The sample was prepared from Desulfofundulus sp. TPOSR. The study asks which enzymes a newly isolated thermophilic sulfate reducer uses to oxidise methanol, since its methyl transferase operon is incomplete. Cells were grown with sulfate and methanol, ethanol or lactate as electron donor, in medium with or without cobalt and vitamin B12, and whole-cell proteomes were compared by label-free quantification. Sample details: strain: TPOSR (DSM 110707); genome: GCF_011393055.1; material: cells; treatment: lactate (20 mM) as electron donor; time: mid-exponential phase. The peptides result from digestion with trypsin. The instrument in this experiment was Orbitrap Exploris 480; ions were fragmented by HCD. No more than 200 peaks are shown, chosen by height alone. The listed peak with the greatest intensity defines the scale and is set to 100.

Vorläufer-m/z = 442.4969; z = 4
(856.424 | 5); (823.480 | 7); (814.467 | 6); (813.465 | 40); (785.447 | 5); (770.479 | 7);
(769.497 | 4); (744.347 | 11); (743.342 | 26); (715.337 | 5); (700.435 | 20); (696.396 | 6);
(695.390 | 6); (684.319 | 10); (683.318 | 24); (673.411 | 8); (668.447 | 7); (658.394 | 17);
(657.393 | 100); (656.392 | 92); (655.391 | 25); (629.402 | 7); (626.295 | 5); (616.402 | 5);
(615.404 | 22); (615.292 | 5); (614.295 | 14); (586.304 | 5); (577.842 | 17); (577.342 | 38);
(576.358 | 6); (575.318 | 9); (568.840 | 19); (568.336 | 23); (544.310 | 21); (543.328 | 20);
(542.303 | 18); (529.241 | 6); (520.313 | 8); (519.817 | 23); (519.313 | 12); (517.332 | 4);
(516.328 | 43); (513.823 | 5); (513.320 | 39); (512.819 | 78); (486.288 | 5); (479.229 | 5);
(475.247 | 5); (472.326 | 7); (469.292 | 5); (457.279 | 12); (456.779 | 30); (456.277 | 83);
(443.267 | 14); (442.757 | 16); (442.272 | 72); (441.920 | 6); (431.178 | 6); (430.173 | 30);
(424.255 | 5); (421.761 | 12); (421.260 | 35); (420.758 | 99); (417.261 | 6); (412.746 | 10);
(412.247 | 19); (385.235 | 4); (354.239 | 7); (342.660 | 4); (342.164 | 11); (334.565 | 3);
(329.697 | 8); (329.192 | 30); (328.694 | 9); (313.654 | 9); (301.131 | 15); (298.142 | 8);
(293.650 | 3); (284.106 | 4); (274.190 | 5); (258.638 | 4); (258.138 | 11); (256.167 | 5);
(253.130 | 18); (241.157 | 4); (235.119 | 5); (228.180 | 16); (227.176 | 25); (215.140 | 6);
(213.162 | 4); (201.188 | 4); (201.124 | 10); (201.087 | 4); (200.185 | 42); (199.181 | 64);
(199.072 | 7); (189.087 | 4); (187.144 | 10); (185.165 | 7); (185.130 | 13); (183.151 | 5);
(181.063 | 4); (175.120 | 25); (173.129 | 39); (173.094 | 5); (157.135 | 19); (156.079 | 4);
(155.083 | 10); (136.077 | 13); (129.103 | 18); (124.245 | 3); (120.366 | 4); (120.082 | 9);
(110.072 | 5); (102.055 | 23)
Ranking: {"YHELAELAPRDVVVR": 0.99}
Modifications: none
Explained intensity: 37%
Cleavages seen: 9 of 14
Neutral mass: 1765.958 Da
Residues whose order the peaks leave open: Y1-H2, L4-A5, P9-D11
What each peak is: E immonium 102.06 | H immonium 110.07 | Y immonium 136.08 | y1 175.12 | y2 274.19 | b2 301.13 | y7-NH3++ 412.25 | y7-NH3++ iso1 412.75 | y7++ 420.76 | y7++ iso1 421.26 | y7++ iso2 421.76 | b3 430.17 | b3 iso1 431.18 | y8++ 456.28 | y8++ iso1 456.78 | y8++ iso2 457.28 | y4 472.33 | y9++ 512.82 | y9++ iso1 513.32 | y9++ iso2 513.82 | y10-H2O++ 568.34 | y10-H2O++ iso1 568.84 | y10++ 577.34 | y10++ iso1 577.84 | a5 586.30 | b5 614.30 | b6 743.34 | b6 iso1 744.35 | y7-NH3 823.48 | b7 856.42